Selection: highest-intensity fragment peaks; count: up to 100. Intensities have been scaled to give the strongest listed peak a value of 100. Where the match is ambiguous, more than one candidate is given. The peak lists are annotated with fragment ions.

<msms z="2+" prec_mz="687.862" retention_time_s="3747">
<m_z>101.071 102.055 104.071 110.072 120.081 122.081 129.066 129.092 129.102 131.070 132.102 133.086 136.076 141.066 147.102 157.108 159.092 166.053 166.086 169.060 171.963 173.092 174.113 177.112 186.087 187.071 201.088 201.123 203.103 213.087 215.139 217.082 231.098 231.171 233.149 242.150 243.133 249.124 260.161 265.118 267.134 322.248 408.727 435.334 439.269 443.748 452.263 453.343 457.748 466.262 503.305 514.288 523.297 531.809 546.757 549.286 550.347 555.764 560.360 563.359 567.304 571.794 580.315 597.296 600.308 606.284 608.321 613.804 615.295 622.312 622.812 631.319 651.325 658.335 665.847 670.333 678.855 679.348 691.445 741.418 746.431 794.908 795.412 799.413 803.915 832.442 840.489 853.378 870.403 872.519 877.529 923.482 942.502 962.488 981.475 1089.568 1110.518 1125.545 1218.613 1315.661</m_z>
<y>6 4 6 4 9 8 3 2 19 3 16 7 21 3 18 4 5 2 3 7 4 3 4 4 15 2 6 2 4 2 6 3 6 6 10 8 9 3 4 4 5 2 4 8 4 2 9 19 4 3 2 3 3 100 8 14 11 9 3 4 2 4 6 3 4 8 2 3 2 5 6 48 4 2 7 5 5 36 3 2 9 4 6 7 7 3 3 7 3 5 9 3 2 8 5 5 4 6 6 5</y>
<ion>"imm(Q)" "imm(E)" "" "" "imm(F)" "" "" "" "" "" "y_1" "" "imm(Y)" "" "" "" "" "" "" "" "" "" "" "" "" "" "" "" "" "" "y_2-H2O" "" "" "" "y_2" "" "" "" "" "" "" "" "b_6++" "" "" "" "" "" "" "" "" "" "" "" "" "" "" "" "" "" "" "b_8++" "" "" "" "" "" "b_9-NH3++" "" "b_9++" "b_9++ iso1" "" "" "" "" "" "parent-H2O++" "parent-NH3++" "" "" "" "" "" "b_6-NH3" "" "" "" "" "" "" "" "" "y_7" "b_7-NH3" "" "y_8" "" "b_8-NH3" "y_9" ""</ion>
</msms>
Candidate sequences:
- REFVRQYYTL, 0.99
Mods: none; Chemical formula: C64H95N17O17; Calculated mass: 1373.7092 Da; Matched intensity: 23%; Cleavages seen: 6 of 9; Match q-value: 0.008; Residues whose order the peaks leave open: V4-Q6

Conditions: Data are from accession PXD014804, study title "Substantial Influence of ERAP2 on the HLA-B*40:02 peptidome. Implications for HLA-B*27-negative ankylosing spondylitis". Sample from Homo sapiens. Was there a digestion step? No, the peptides were measured without protease treatment. Peptides were fragmented with HCD and the spectra were recorded on Q Exactive.